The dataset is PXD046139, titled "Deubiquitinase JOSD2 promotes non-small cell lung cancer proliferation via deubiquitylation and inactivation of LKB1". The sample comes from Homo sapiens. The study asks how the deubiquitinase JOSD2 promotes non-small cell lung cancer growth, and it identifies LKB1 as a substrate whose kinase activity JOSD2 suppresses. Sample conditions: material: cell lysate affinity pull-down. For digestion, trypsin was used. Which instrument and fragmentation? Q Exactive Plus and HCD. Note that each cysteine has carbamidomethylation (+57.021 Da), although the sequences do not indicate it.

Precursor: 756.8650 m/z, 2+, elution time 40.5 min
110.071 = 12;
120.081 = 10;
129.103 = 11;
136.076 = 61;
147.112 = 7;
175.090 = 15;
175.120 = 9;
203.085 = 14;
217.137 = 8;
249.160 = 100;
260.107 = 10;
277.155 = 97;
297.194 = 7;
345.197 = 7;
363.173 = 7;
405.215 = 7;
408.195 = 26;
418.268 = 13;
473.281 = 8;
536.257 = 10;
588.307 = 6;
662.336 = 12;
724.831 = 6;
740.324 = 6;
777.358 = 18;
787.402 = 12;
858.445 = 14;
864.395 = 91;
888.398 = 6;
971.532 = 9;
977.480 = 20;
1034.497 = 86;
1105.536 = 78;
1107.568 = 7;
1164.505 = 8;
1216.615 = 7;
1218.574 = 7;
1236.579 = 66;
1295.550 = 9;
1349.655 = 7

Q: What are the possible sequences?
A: YLMAGISDEDSLAK (0.99)

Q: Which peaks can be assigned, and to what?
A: 147.11 y1+; 418.27 y4+; 662.34 y6+; 777.36 y7+; 864.40 y8+; 977.48 y9+; 1034.50 y10+; 1105.54 y11+; 1236.58 y12+; 1349.66 y13+; 277.16 b2+; 408.20 b3+; 536.26 b5+; 129.10 y1-H2O+; 1218.57 y12-H2O+; 249.16 a2+; 175.09 MA-CO internal; 203.09 MA internal; 260.11 MAG internal; 136.08 Y immonium

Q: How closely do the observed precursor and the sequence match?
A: Using the theoretical m/z of 756.8662, one obtains an error of -1.5 ppm.

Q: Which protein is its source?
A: 1-phosphatidylinositol 4,5-bisphosphate phosphodiesterase eta-1 (PLCH1, Q4KWH8), residues 125 to 138.

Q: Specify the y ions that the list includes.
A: y1, y4, y6, y7, y8, y9, y10, y11, y12 and y13.

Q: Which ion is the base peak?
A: The peak at m/z 249.160 belongs to a2+, i.e. the first 2 residues (YL), charge 1+, minus CO.